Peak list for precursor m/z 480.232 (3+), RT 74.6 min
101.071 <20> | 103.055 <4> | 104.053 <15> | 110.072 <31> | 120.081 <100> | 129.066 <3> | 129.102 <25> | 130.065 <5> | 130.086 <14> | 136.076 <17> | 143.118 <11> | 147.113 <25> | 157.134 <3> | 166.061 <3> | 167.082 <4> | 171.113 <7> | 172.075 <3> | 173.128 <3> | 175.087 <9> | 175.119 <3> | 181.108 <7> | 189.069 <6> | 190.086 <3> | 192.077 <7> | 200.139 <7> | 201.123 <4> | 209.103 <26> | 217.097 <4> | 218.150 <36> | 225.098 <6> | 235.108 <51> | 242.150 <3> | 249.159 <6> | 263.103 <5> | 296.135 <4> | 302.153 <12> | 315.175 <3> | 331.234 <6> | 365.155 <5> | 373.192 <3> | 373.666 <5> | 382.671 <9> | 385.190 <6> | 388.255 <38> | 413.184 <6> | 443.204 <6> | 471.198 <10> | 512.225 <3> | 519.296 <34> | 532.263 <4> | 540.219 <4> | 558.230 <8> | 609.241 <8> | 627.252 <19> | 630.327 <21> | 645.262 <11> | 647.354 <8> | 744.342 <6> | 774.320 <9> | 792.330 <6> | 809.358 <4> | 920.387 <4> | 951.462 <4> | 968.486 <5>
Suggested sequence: DFAHSSFQMGLAK
Confidence: very strong
Mods: none; Elemental formula: C64H95N17O19S; Theoretical neutral mass: 1437.6711 Da; Bond coverage: 10 of 12; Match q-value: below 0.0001; From protein: Isocitrate dehydrogenase [NADP] (idh1, A0A8C4IYQ0); Location: 207-219; Organism: Dicentrarchus labrax; Measured neutral mass: 1437.674 Da; Residues whose order the peaks leave open: D1-F2, A3-H4
Fragment ions:
101.071 <20> Q immonium | 103.055 <4> none | 104.053 <15> M immonium | 110.072 <31> H immonium | 120.081 <100> F immonium | 129.066 <3> none | 129.102 <25> y1-H2O | 130.065 <5> none | 130.086 <14> y1-NH3 | 136.076 <17> none | 143.118 <11> int GL-CO | 147.113 <25> y1 | 157.134 <3> none | 166.061 <3> none | 167.082 <4> none | 171.113 <7> int GL | 172.075 <3> none | 173.128 <3> none | 175.087 <9> none | 175.119 <3> none | 181.108 <7> int AH-CO | 189.069 <6> int MG | 190.086 <3> none | 192.077 <7> none | 200.139 <7> y2-H2O | 201.123 <4> y2-NH3 | 209.103 <26> int AH | 217.097 <4> none | 218.150 <36> y2 | 225.098 <6> int HS | 235.108 <51> a2 | 242.150 <3> int GLA | 249.159 <6> none | 263.103 <5> b2 | 296.135 <4> int AHS | 302.153 <12> int MGL | 315.175 <3> none | 331.234 <6> y3 | 365.155 <5> none | 373.192 <3> int MGLA | 373.666 <5> none | 382.671 <9> none | 385.190 <6> none | 388.255 <38> y4 | 413.184 <6> none | 443.204 <6> a4 | 471.198 <10> b4 | 512.225 <3> none | 519.296 <34> y5 | 532.263 <4> none | 540.219 <4> b5-H2O | 558.230 <8> b5 | 609.241 <8> none | 627.252 <19> b6-H2O | 630.327 <21> y6-NH3 | 645.262 <11> b6 | 647.354 <8> y6 | 744.342 <6> none | 774.320 <9> b7-H2O | 792.330 <6> b7 | 809.358 <4> none | 920.387 <4> b8 | 951.462 <4> y9-NH3 | 968.486 <5> y9

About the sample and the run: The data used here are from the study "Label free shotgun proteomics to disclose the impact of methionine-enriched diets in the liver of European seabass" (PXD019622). Organism: Dicentrarchus labrax. Experimental condition: material: liver; time: 85 days of feeding. Proteins were cut into peptides with trypsin. Which instrument? Q Exactive.